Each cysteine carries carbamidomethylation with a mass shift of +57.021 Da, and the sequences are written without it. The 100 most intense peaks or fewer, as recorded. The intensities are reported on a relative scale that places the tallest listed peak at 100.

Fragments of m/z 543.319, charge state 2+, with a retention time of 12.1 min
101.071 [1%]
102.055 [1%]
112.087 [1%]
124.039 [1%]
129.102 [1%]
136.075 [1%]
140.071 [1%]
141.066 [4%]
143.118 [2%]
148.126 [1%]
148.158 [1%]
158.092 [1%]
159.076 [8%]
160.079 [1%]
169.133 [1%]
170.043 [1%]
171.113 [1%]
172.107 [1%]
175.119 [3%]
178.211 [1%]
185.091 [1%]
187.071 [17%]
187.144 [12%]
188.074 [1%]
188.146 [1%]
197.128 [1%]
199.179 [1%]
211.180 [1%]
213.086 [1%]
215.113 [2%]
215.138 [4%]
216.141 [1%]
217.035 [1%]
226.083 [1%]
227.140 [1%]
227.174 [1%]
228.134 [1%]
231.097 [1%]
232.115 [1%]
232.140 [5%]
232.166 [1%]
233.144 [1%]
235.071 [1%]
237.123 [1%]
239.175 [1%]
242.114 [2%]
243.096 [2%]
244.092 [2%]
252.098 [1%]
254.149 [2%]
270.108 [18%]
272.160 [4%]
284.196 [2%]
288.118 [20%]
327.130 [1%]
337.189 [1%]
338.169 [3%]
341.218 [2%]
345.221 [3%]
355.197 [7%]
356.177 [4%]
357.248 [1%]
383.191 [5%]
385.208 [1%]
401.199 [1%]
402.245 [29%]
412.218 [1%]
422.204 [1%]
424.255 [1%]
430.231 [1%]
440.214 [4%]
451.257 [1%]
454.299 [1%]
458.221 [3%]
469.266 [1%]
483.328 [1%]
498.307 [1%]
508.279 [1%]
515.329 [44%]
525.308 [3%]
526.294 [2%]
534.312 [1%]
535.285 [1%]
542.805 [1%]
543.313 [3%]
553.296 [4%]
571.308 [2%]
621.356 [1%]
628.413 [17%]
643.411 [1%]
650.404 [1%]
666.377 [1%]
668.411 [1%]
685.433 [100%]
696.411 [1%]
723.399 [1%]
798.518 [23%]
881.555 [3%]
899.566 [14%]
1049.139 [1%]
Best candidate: GETLGIIGLGR
Assignment confidence: 99%
Not ruled out: none
PTMs: none
Matched intensity: 87%
Bonds covered: 9 of 10
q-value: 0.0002
Fragment ions: [(102.055, "imm(E)"), (112.087, "imm(R-NH3)"), (143.118, "int(LG-CO)"), (158.092, "y(1)-NH3"), (159.076, "a(2)"), (160.079, "a(2)+i"), (171.113, "int(LG)"), (175.119, "y(1)"), (187.071, "b(2)"), (187.144, "int(TL-CO)"), (188.074, "b(2)+i"), (188.146, "int(TL-CO)+i"), (197.128, "int(TL-H2O)"), (199.179, "int(II-CO)"), (213.086, "int(ET-H2O)"), (215.113, "y(2)-NH3"), (215.138, "int(TL)"), (216.141, "int(TL)+i"), (227.174, "int(II)"), (228.134, "int(GLG)"), (231.097, "int(ET)"), (232.140, "y(2)"), (233.144, "y(2)+i"), (254.149, "int(TLG-H2O)"), (270.108, "b(3)-H2O"), (272.160, "int(TLG)"), (284.196, "int(LGI)"), (288.118, "b(3)"), (341.218, "int(GIIG)"), (345.221, "y(3)"), (383.191, "b(4)-H2O"), (401.199, "b(4)"), (402.245, "y(4)"), (430.231, "a(5)"), (440.214, "b(5)-H2O"), (458.221, "b(5)"), (498.307, "y(5)-NH3"), (515.329, "y(5)"), (534.312, "p-H2O(2+)"), (543.313, "a(6)"), (553.296, "b(6)-H2O"), (571.308, "b(6)"), (628.413, "y(6)"), (666.377, "b(7)-H2O"), (668.411, "y(7)-NH3"), (685.433, "y(7)"), (723.399, "b(8)-H2O"), (798.518, "y(8)"), (881.555, "y(9)-H2O"), (899.566, "y(9)")]

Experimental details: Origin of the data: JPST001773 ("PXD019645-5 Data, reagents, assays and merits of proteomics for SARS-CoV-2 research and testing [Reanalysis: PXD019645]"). Protein digestion was performed with trypsin. The data come from Orbitrap Fusion Lumos.